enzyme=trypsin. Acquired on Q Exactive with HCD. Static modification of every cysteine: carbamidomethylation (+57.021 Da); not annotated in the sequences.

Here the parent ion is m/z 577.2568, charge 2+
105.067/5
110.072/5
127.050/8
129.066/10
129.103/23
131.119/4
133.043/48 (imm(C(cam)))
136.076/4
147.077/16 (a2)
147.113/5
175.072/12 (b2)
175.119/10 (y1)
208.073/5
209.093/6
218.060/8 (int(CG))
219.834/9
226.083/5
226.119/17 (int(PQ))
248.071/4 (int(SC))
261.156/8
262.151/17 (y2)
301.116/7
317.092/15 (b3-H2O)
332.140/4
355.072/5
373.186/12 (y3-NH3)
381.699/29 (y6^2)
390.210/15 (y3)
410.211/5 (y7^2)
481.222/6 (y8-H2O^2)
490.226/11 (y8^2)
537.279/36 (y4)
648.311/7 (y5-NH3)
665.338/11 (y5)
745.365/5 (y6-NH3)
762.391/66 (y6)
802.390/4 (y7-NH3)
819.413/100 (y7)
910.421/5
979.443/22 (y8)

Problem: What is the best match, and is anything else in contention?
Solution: SSCGPQFQSR
Reliability: 0.99